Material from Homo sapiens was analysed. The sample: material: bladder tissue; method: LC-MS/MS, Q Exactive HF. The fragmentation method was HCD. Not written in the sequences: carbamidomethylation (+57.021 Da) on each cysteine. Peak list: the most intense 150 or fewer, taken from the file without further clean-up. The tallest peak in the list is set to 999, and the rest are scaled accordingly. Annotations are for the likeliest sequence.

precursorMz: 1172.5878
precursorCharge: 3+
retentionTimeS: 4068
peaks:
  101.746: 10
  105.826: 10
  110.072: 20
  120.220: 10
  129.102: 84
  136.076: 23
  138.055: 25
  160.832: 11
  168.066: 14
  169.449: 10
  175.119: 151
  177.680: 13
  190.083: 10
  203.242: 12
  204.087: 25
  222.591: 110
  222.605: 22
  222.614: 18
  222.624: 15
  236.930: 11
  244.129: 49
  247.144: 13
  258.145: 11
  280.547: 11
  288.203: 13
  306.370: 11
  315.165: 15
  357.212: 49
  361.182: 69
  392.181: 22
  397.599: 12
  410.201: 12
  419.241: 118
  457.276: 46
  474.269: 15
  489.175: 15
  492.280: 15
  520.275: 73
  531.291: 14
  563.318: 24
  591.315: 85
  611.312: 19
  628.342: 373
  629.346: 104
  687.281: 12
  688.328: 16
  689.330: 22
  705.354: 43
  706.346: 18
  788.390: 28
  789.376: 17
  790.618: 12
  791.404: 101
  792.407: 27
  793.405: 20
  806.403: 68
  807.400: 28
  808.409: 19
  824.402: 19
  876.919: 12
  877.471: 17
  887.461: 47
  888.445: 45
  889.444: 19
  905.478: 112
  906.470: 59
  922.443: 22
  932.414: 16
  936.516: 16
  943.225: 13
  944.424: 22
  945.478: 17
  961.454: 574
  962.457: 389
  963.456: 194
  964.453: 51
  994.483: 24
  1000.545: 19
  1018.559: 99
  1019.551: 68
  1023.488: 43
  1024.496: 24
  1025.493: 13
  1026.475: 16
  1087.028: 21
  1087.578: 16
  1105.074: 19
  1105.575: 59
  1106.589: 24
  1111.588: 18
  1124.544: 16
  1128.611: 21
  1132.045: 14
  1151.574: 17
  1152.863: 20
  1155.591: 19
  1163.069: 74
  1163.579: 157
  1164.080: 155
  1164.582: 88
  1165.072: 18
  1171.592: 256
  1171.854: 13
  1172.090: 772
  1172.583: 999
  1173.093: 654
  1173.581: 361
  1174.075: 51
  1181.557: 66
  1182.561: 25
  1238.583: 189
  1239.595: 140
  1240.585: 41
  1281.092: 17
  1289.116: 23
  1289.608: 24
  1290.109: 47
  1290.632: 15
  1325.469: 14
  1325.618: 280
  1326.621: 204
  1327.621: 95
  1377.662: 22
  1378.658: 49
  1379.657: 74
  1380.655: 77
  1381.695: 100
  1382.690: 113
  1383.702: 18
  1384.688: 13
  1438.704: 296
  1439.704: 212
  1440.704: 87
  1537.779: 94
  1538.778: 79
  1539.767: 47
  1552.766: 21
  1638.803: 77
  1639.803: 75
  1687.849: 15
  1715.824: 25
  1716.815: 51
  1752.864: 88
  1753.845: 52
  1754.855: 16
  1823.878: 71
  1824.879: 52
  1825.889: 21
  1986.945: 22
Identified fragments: {"136.076": "imm. Y", "175.119": "y1", "244.129": "internal-KD", "258.145": "internal-LSG", "315.165": "internal-NTV", "357.212": "internal-KDL", "361.182": "y3", "392.181": "internal-DLY", "474.269": "y4", "520.275": "internal-KDLY", "531.291": "y5", "611.312": "y6-17", "628.342": "y6", "629.346": "y6 M+1", "789.376": "b6", "791.404": "y7", "792.407": "y7 M+1", "793.405": "y7 M+2", "876.919": "y17(2+)", "922.443": "y8", "1023.488": "y9", "1024.496": "y9 M+1", "1025.493": "y9 M+2", "1124.544": "y10", "1163.069": "y22-18(2+)", "1163.579": "y22-17(2+)", "1164.080": "y22-17(2+) M+1", "1164.582": "y22-17(2+) M+2", "1172.583": "prec(3+)", "1181.557": "y11", "1182.561": "y11 M+1", "1238.583": "y12", "1239.595": "y12 M+1", "1289.116": "b23-17(2+)", "1289.608": "b23-17(2+) M+1", "1290.109": "b23-17(2+) M+2", "1325.618": "y13", "1326.621": "y13 M+1", "1327.621": "y13 M+2", "1438.704": "y14", "1439.704": "y14 M+1", "1440.704": "y14 M+2", "1537.779": "y15", "1538.778": "y15 M+1", "1638.803": "y16", "1639.803": "y16 M+1", "1752.864": "y17", "1823.878": "y18", "1824.879": "y18 M+1", "1825.889": "y18 M+2", "1986.945": "y19"}
Ranked matches:
1. [Acetyl]-IMKCDVDIRKDLYANTVLSGGTTMYPGIADR: near certain
Elemental formula: C151H247N41O49S3
Mass error: +4.5 ppm
Observed mass: 3514.742 Da